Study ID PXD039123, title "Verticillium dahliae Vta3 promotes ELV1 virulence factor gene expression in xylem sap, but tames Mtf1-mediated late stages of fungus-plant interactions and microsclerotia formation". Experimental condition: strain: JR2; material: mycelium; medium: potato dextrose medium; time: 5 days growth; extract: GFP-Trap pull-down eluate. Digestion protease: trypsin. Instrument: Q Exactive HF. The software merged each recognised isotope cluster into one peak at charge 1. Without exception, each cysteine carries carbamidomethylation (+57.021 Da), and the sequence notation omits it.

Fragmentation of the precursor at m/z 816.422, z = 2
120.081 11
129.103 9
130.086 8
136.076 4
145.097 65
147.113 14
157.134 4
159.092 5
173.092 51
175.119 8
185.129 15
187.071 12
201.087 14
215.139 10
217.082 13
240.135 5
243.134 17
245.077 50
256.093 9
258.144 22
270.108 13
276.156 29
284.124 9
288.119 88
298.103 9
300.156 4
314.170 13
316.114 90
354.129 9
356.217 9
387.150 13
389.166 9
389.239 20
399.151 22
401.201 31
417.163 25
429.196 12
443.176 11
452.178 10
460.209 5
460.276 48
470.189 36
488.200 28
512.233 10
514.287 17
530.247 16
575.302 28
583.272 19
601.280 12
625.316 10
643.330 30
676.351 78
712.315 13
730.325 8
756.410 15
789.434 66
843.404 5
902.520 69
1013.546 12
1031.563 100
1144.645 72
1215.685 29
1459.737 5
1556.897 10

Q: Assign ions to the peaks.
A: 129.10: y1-H2O | 130.09: y1-NH3 | 145.10: a2 | 147.11: y1 | 157.13: AL-CO internal | 173.09: b2 | 185.13: AL internal | 187.07: AD internal | 201.09: EA internal | 215.14: IT internal | 217.08: TD internal | 243.13: LE internal | 245.08: DE internal | 258.14: y2-H2O | 270.11: b3-H2O | 276.16: y2 | 288.12: b3 | 298.10: ADE-H2O internal | 300.16: DAI internal | 314.17: EAL internal | 316.11: ADE internal | 356.22: LEL internal | 387.15: ADEA internal | 389.17: a4 | 389.24: y3 | 399.15: b4-H2O | 401.20: ITDA internal | 417.16: b4 | 429.20: DEAL internal | 460.28: y4 | 470.19: b5-H2O | 488.20: b5 | 575.30: y5 | 583.27: b6-H2O | 601.28: b6 | 676.35: y6 | 712.32: b7-H2O | 730.33: b7 | 789.43: y7 | 843.40: b8 | 902.52: y8 | 1013.55: y9-H2O | 1031.56: y9 | 1144.65: y10 | 1215.69: y11

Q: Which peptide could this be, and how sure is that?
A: TADEALELITDAIEK
Match confidence: very high